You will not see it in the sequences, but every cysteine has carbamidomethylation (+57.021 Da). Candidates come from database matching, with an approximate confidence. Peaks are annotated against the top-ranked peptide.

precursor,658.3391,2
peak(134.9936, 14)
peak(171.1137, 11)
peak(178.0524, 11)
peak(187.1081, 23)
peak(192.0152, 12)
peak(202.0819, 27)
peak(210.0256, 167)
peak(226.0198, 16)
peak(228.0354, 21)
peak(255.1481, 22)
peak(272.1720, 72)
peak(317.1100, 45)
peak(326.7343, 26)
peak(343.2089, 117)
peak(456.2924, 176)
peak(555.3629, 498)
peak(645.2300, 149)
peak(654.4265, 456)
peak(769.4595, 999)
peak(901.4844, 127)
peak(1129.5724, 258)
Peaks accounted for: 272.1720 [y2 +PR], 343.2089 [y3 +A], 456.2924 [y4 +L], 555.3629 [y5 +V], 654.4265 [y6 +V], 769.4595 [y7 +D], 1129.5724 [y10 +DNM], 187.1081 [b2 +VS], 255.1481 [y2-NH3], 317.1100 [internal SDN]
Proposed sequence: VSDNMDVVLAPR (very strong, 99%)
Share of listed intensity explained: 82%; Cleavages seen: 7 of 11; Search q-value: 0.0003; Neutral mass: 1314.664 Da; Stretches of unproven order: V1-S2, D3-M5, P11-R12

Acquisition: Proteins were cut into peptides with trypsin. Instrument used: Q Exactive.